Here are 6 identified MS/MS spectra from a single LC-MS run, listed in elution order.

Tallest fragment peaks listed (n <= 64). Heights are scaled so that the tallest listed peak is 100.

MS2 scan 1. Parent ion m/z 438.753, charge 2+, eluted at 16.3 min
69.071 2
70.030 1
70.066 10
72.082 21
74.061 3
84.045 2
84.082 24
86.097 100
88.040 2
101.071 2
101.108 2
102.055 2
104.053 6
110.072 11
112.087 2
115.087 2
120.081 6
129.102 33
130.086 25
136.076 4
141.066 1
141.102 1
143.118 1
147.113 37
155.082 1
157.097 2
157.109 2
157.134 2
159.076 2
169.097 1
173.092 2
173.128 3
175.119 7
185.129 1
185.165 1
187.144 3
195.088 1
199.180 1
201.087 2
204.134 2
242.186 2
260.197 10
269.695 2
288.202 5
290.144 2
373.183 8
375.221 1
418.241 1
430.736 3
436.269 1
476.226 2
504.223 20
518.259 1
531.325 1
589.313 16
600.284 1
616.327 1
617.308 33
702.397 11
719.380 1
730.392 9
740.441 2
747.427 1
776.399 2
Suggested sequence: RSEMIIK (98%)
PTMs: none
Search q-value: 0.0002
Protein match: Alanine dehydrogenase (ald, Q1D4V2)
Ions assigned: 84.045 (immonium E-H2O); 84.082 (immonium K-NH3); 86.097 (immonium L/I); 101.108 (immonium K); 102.055 (immonium E); 104.053 (immonium M); 112.087 (immonium R-NH3); 129.102 (y1-H2O); 130.086 (y1-NH3); 147.113 (y1); 242.186 (y2-H2O); 260.197 (y2); 373.183 (b3); 476.226 (a4); 504.223 (b4); 589.313 (a5); 600.284 (b5-NH3); 617.308 (b5); 702.397 (a6); 730.392 (b6)

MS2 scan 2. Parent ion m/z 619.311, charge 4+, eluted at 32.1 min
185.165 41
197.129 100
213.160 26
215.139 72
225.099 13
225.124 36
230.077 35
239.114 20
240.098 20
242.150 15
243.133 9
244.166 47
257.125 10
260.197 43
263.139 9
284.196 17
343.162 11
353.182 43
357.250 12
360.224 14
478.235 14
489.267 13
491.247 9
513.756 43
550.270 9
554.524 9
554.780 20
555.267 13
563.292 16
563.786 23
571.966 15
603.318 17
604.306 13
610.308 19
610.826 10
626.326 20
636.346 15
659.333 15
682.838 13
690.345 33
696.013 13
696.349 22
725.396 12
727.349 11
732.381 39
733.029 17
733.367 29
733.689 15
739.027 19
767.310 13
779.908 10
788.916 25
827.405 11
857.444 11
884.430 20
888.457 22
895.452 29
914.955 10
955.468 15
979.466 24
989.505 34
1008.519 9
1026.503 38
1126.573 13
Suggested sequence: ELEQFNHLVTHHTYVHENVK (98%)
PTMs: none
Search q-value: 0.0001
Protein match: Citrate synthase (BHS09_17315, A0AAE6G0F0)
Ions assigned: 215.139 (a2); 225.124 (b2-H2O); 243.133 (b2); 343.162 (ENV internal); 360.224 (y3); 489.267 (y4); 554.780 (y9-H2O 2+); 555.267 (y9-NH3 2+); 563.786 (y9 2+); 571.966 (y14 3+); 626.326 (y5); 682.838 (y11 2+); 725.396 (y6); 779.908 (y13-H2O 2+); 788.916 (y13 2+); 857.444 (y14 2+); 888.457 (y7); 989.505 (y8); 1126.573 (y9)
Apparently also in the isolation window: LVAAGHSPMDLK/2 at m/z 619.83, with 213.160 (b2); 260.197 (y2); 284.196 (b3); 603.318 (y5); 636.346 (b7); 690.345 (y6); 827.405 (y7); 884.430 (y8); 955.468 (y9); 979.466 (b10); 1026.503 (y10)

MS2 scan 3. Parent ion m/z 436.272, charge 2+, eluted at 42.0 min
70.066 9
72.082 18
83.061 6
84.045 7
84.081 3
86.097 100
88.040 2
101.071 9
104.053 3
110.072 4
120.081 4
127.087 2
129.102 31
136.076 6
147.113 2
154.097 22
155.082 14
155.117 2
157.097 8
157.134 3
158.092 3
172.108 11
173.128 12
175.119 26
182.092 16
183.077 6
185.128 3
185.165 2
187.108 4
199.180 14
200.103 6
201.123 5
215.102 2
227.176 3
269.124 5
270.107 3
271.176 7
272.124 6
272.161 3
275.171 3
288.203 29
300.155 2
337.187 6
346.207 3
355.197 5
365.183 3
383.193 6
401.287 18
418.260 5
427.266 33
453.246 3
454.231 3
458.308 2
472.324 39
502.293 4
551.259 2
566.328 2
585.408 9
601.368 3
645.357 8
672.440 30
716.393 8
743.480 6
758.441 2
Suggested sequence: QASLAIIR (99%)
PTMs: none
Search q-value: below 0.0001
Protein match: Carbamoyl phosphate synthase large chain (carB, Q1D6Y8)
Ions assigned: 84.045 (immonium Q-NH3); 86.097 (immonium L/I); 101.071 (a1); 157.134 (LA-CO internal); 158.092 (y1-NH3); 172.108 (a2); 173.128 (SL-CO internal); 175.119 (y1); 182.092 (b2-H2O); 183.077 (b2-NH3); 185.128 (LA internal); 199.180 (II-CO internal); 200.103 (b2); 201.123 (SL internal); 227.176 (II internal); 269.124 (b3-H2O); 270.107 (b3-NH3); 271.176 (y2-NH3); 272.161 (ASL internal); 288.203 (y2); 383.193 (b4-NH3); 401.287 (y3); 427.266 (precursor-H2O 2+); 453.246 (b5-H2O); 454.231 (b5-NH3); 472.324 (y4); 566.328 (b6-H2O); 585.408 (y5); 672.440 (y6); 743.480 (y7)

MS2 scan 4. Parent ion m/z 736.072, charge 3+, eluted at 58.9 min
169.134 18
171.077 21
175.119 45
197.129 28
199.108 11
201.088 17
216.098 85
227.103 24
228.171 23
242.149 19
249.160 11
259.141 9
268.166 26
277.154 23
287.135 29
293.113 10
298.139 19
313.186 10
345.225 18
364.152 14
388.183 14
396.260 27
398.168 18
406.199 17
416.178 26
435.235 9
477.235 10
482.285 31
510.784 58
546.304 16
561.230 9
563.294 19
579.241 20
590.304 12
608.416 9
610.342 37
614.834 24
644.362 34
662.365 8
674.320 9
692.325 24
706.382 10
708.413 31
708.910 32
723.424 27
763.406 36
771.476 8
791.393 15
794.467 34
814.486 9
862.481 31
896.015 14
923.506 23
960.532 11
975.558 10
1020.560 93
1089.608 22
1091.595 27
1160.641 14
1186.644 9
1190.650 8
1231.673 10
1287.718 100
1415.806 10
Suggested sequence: SGAAEYLVKPVAPEALQHAVR (99%)
PTMs: none
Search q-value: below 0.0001
Protein match: diguanylate cyclase (MXAN_4463, Q1D3Y9)
Ions assigned: 169.134 (PV-CO internal); 175.119 (y1); 197.129 (PV internal); 199.108 (PE-CO internal); 201.088 (AE internal); 216.098 (b3); 227.103 (PE internal); 228.171 (VK internal); 242.149 (LQ internal); 249.160 (YL-CO internal); 259.141 (a4); 268.166 (PVA internal); 277.154 (YL internal); 287.135 (b4); 293.113 (EY internal); 298.139 (APE internal); 313.186 (ALQ internal); 345.225 (y3); 364.152 (AEY internal); 388.183 (a5); 396.260 (KPVA internal); 398.168 (b5-H2O); 406.199 (EYL internal); 416.178 (b5); 477.235 (AEYL internal); 482.285 (y4); 510.784 (y9 2+); 546.304 (y10 2+); 561.230 (b6-H2O); 579.241 (b6); 610.342 (y5); 644.362 (y12 2+); 674.320 (b7-H2O); 692.325 (b7); 708.413 (y13 2+); 708.910 (y13 2+ M+1); 723.424 (y6); 791.393 (b8); 794.467 (y7); 814.486 (y15 2+); 896.015 (y16 2+); 923.506 (y8); 960.532 (y17 2+); 1020.560 (y9); 1091.595 (y10); 1186.644 (b12); 1287.718 (y12); 1415.806 (y13)

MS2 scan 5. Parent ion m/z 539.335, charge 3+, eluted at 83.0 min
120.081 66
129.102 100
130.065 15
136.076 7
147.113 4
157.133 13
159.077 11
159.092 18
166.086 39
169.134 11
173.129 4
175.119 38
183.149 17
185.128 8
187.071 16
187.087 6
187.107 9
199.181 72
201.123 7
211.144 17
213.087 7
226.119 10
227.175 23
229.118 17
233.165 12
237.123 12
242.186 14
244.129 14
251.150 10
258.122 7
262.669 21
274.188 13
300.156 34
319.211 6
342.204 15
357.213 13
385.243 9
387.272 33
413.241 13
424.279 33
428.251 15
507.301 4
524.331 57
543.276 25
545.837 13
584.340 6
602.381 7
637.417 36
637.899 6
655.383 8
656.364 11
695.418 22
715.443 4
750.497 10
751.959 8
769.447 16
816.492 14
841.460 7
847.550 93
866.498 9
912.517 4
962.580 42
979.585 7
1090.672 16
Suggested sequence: ILDALKDPLLHLVR (99%)
PTMs: none
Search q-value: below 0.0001
Protein match: histidine kinase (cheA4, Q1D8X0)
Ions assigned: 157.133 (AL-CO internal); 159.077 (DA-CO internal); 175.119 (y1); 183.149 (PL-CO internal); 185.128 (AL internal); 187.071 (DA internal); 199.181 (a2); 201.123 (LD-CO internal); 211.144 (PL internal); 213.087 (DP internal); 227.175 (b2); 229.118 (LD internal); 242.186 (LK internal); 244.129 (KD internal); 251.150 (LH internal); 262.669 (y4 2+); 274.188 (y2); 300.156 (LDA internal); 319.211 (y5 2+); 342.204 (b3); 357.213 (LKD internal); 385.243 (a4); 387.272 (y3); 413.241 (b4); 424.279 (y7 2+); 428.251 (DALK internal); 507.301 (y4-NH3); 524.331 (y4); 545.837 (y9 2+); 602.381 (y10 2+); 637.417 (y5); 637.899 (y11 2+); 695.418 (y12 2+); 750.497 (y6); 751.959 (y13 2+); 769.447 (b7); 847.550 (y7); 866.498 (b8); 962.580 (y8); 979.585 (b9); 1090.672 (y9)

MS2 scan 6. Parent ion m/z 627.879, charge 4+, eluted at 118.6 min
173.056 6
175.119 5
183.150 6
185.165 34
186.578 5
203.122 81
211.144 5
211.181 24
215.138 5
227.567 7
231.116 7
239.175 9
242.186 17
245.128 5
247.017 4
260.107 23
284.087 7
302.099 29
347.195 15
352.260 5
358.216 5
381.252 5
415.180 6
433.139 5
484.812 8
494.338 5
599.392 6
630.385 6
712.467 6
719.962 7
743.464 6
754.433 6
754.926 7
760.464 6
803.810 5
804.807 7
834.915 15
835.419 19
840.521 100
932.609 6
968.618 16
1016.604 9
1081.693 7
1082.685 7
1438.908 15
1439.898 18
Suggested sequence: VMDGEIALKLPFLLKPLGLIAEK (90%)
PTMs: none
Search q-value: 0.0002
Protein match: Uncharacterized protein (MXAN_2526, Q1D9C8)
Ions assigned: 173.056 (DG internal); 183.150 (LP-CO internal); 203.122 (a2); 211.144 (LP internal); 231.116 (b2); 242.186 (LK internal); 245.128 (PF internal); 284.087 (DGE-H2O internal); 302.099 (DGE internal); 347.195 (y3); 358.216 (LPF internal); 381.252 (PLGL internal); 415.180 (DGEI internal); 433.139 (MDGE internal); 484.812 (y9 2+); 494.338 (PLGLI internal); 599.392 (PFLLK internal); 630.385 (y6); 719.962 (y13 2+); 743.464 (y7); 803.810 (y22 3+); 840.521 (y8); 932.609 (y17 2+); 968.618 (y9); 1016.604 (b19-NH3 2+); 1081.693 (y10); 1438.908 (y13)

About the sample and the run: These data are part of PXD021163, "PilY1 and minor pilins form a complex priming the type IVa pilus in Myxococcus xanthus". Material from Myxococcus xanthus DK 1622 was analysed. Conditions of this sample: strain: DK1622 derivative. The peptides result from digestion with trypsin. Which instrument? Q Exactive.